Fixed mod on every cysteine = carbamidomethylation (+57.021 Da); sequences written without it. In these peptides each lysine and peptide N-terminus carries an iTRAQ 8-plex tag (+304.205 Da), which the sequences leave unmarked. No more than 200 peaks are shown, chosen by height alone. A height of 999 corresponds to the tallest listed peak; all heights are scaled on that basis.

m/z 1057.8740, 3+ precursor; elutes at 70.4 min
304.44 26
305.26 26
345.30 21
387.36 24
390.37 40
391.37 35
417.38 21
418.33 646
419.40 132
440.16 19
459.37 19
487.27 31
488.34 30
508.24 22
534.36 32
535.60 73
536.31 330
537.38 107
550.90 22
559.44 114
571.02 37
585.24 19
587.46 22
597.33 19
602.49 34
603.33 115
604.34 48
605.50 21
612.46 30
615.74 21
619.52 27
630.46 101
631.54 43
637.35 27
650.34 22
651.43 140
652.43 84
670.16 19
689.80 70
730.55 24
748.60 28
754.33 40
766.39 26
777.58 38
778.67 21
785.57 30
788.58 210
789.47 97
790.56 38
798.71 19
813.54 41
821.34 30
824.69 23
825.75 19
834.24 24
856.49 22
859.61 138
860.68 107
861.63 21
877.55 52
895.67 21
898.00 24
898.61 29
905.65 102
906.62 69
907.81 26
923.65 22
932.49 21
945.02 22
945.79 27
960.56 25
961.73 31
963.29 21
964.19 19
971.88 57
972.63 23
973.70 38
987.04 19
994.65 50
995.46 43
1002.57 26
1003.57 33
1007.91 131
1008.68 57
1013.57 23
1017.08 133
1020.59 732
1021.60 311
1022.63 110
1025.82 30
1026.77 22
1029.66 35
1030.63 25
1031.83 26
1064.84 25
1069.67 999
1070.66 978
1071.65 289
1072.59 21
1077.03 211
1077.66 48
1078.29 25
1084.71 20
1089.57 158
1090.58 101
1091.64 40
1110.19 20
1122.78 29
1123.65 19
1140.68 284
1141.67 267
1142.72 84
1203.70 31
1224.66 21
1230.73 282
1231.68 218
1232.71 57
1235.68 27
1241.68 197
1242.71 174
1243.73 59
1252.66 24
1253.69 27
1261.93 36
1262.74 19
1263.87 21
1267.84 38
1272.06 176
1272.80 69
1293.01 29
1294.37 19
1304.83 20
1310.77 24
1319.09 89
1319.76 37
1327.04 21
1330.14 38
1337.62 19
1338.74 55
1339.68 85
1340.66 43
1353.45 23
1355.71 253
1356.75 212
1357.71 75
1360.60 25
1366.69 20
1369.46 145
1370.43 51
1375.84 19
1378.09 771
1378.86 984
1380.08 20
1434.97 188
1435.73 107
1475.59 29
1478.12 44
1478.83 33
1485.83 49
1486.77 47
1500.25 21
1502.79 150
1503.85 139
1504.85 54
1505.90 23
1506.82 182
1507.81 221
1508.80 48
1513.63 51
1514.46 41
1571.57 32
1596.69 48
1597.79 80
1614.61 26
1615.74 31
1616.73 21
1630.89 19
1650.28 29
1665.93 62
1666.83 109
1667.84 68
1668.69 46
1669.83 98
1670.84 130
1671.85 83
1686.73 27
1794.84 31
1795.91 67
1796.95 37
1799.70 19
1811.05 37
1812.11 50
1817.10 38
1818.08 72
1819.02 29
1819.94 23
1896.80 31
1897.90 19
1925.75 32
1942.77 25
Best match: LPDFQDPIFEYFNTAPLAHDLTFR 0.99
Mods: only the fixed ones | Mass error: -0.6 ppm | Intensity explained: 47% | Residues whose order the peaks leave open: P2-D3, P16-L17, L21-R24
Peak identities:
y9: 1069.67
y23^2: 1378.09
b6: 1020.59
b1: 418.33
y4: 536.31
b6 iso1: 1021.60
y10: 1140.68
b8: 1230.73
y12: 1355.71
b8 iso1: 1231.68
y12 iso1: 1356.75
y18^2: 1077.03
y6: 788.58
y11: 1241.68
b10: 1506.82
y21^2: 1272.06
y11 iso1: 1242.71
y13: 1502.79
y5: 651.43
y13 iso1: 1503.85
y7: 859.61
b1 iso1: 419.40
b7^2: 559.44
y4 iso1: 537.38
b5: 905.65
b3: 630.46
b11: 1669.83
y6 iso1: 789.47
b20^2: 1319.09
b5 iso1: 906.62
y14: 1665.93
b3 iso1: 631.54
a1: 390.37
b4: 777.58
b6-NH3: 1003.57
y15: 1794.84
y2-NH3: 305.26
b6-H2O: 1002.57
y15^2: 898.00
b4 iso1: 778.67
y11-NH3: 1224.66

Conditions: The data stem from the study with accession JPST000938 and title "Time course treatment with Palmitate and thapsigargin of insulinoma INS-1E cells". Sample from Rattus rattus. Sample conditions: material: INS-1E insulinoma cells; strain: INS-1E. The digestion used trypsin. Measured on LTQ Orbitrap Velos (CID). Low-resolution MS/MS; allow 0.5 m/z on fragment masses.